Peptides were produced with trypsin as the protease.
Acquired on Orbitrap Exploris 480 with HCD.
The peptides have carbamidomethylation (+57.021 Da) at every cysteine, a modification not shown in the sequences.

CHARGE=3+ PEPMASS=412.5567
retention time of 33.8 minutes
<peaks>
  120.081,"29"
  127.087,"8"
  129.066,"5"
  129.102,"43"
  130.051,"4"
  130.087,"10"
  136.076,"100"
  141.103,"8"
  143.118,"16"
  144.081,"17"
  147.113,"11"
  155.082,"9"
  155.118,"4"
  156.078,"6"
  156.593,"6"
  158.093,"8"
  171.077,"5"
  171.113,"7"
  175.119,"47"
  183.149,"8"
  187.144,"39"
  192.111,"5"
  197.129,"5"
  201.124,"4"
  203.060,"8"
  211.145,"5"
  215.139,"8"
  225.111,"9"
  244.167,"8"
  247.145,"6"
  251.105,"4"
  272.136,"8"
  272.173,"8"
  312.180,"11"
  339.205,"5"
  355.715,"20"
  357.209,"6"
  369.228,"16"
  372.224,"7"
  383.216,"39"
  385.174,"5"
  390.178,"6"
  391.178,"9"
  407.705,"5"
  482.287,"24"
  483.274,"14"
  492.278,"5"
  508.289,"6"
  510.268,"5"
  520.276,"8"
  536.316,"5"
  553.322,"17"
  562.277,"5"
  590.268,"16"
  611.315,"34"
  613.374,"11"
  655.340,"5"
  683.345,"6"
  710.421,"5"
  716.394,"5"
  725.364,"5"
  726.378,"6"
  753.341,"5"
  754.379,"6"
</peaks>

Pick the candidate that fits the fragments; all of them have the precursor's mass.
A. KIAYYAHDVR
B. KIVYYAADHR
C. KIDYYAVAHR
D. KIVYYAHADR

C (KIDYYAVAHR).

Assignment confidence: 0.99
Peak identities: Y immonium = 136.076; y1 = 175.119; y3 = 383.216; y4 = 482.287; y5 = 553.322; y2 = 312.180; b4 = 520.276; y1-NH3 = 158.093; y2 2+ = 156.593; b5 = 683.345; b6 = 754.379; b3 = 357.209; b3-H2O = 339.205; y6 = 716.394; y3 2+ = 192.111